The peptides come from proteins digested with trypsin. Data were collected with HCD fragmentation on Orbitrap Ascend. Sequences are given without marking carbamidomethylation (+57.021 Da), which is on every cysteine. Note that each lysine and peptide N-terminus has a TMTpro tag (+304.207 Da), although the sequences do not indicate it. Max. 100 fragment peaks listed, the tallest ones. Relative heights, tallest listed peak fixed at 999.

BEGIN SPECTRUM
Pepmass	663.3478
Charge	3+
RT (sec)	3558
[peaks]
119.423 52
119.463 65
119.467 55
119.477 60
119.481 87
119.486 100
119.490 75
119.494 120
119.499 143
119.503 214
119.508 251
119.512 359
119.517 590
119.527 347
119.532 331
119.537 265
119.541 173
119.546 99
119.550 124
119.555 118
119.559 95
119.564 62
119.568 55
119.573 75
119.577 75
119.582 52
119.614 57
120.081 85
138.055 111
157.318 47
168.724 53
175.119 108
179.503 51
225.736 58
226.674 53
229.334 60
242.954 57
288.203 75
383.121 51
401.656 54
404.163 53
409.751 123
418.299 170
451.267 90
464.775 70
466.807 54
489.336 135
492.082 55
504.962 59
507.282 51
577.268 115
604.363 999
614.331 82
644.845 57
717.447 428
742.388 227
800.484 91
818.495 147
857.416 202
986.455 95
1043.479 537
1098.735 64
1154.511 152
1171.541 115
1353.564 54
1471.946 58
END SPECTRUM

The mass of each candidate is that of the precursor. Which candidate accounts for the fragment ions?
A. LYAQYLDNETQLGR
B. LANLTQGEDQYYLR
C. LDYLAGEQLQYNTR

The answer is B. The number of matched b and y ions is 2 for A, 11 for B and 2 for C.

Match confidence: 0.90
Labelled peaks:
m/z 175.12: y1+ +R
m/z 288.20: y2+ +L
m/z 451.27: y3+ +Y
m/z 614.33: y4+ +Y
m/z 742.39: y5+ +Q
m/z 857.42: y6+ +D
m/z 986.46: y7+ +E
m/z 1043.48: y8+ +G
m/z 1171.54: y9+ +Q
m/z 418.30: b1+ +L
m/z 489.34: b2+ +A
m/z 1154.51: y9-NH3+
m/z 577.27: y9-H2O++
m/z 800.48: b5-NH3+